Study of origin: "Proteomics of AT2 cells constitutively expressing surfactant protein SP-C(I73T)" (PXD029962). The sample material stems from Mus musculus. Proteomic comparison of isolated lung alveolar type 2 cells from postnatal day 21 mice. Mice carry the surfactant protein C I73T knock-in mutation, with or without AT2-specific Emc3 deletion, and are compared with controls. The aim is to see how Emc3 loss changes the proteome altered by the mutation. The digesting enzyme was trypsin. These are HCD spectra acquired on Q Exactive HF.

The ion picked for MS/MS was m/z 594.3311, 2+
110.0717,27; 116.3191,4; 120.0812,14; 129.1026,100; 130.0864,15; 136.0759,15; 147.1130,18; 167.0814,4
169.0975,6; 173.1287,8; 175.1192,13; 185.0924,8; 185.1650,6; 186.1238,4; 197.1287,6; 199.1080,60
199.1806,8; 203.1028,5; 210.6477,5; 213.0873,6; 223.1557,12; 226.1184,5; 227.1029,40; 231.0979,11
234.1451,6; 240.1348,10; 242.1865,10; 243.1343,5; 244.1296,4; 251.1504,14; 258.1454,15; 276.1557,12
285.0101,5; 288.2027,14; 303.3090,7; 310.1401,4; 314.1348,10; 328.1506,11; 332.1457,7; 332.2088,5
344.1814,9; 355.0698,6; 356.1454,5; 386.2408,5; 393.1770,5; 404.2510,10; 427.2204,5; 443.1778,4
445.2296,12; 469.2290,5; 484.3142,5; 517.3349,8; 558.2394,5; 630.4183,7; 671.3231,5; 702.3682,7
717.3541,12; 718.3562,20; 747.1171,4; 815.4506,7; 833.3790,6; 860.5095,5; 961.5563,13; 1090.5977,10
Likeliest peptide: PETTELLKEK
Confidence in the match: firm
Lower-ranked matches: none
Mass error: +2.6 ppm; Explained intensity: 53%; From protein: Aldehyde dehydrogenase, dimeric NADP-preferring (Aldh3a1, P47739); Location: 171-180; Species: Mus musculus; Specificity: one end was not made by the enzyme; Stretches of unproven order: T4-E5
Fragment matches:
110.0717,27 ?; 116.3191,4 ?; 120.0812,14 ?; 129.1026,100 y1-H2O; 130.0864,15 y1-NH3; 136.0759,15 ?; 147.1130,18 y1; 167.0814,4 ?
169.0975,6 ?; 173.1287,8 ?; 175.1192,13 ?; 185.0924,8 ?; 185.1650,6 ?; 186.1238,4 ?; 197.1287,6 ?; 199.1080,60 a2
199.1806,8 ?; 203.1028,5 ?; 210.6477,5 ?; 213.0873,6 ?; 223.1557,12 ?; 226.1184,5 ?; 227.1029,40 b2; 231.0979,11 ?
234.1451,6 ?; 240.1348,10 ?; 242.1865,10 ?; 243.1343,5 ?; 244.1296,4 ?; 251.1504,14 ?; 258.1454,15 y2-H2O; 276.1557,12 y2
285.0101,5 ?; 288.2027,14 ?; 303.3090,7 ?; 310.1401,4 b3-H2O; 314.1348,10 int ETT-H2O; 328.1506,11 b3; 332.1457,7 int ETT; 332.2088,5 ?
344.1814,9 int TEL; 355.0698,6 ?; 356.1454,5 ?; 386.2408,5 y3-H2O; 393.1770,5 ?; 404.2510,10 y3; 427.2204,5 ?; 443.1778,4 ?
445.2296,12 int TTEL; 469.2290,5 ?; 484.3142,5 int ELLK; 517.3349,8 y4; 558.2394,5 b5; 630.4183,7 y5; 671.3231,5 b6; 702.3682,7 ?
717.3541,12 ?; 718.3562,20 ?; 747.1171,4 ?; 815.4506,7 ?; 833.3790,6 ?; 860.5095,5 y7; 961.5563,13 y8; 1090.5977,10 y9